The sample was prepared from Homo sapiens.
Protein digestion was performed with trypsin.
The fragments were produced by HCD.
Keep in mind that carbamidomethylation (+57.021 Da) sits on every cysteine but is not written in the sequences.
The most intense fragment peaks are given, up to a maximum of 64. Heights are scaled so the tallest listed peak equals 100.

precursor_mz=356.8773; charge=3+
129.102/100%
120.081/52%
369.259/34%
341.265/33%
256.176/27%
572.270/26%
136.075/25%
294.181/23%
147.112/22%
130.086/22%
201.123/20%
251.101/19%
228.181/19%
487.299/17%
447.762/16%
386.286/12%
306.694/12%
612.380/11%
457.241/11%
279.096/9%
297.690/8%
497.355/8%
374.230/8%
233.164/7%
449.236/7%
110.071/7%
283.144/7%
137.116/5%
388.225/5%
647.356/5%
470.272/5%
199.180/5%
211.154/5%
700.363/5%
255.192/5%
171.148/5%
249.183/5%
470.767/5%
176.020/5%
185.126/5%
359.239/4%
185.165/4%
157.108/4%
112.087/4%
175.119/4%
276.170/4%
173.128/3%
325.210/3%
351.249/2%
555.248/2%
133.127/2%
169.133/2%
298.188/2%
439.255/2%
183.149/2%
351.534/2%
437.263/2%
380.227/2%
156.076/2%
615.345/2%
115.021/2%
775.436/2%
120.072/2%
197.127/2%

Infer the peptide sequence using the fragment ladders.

At charge 3+, a precursor m/z of 356.8773 gives a neutral mass of 1067.610 Da.

The y series goes from the C-terminus, and its starting value is water plus a proton (19.018):
y1 147.112: +128.094 = K
y2 294.181: +147.069 = F
y3 457.241: +163.060 = Y
y4 572.270: +115.029 = D
y5 700.363: +128.093 = K
From the last y ion to the whole peptide (MH+): 368.25 = a gap (residues unknown)

b ladder, starting at 1.007 for a proton, read from the N-terminus:
b2 256.176: +255.169 = a gap that could be R + V
b3 369.259: +113.083 = L/I
b4 497.355: +128.096 = K
b5 612.380: +115.025 = D
b6 775.436: +163.056 = Y
Mass difference, last b ion to MH+ minus H2O: 275.17 = a gap that could be F + K

The steps fix <gap 255.169>LKDYFK, where a mass stands for residues that they leave open. Any L could be I.

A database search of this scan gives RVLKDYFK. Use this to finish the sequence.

The gap of 255.169 is RV, calculated 255.170.
Peptide mass: 1067.613 Da (calculated).

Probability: 99%
Annotated peaks:
  129.102 y1-H2O
  120.081 b2-NH3++
  369.259 b3
  341.265 a3
  256.176 b2
  572.270 y4
  136.075 immonium Y
  294.181 y2
  147.112 y1
  130.086 y1-NH3
  251.101 internal DY-CO
  228.181 a2
  306.694 b5++
  612.380 b5
  457.241 y3
  279.096 internal DY
  297.690 b5-H2O++
  497.355 b4
  388.225 b6++
  700.363 y5
  249.183 b4++
  112.087 immonium R-NH3
  276.170 y2-H2O
  351.249 b3-H2O
  555.248 y4-NH3
  775.436 b6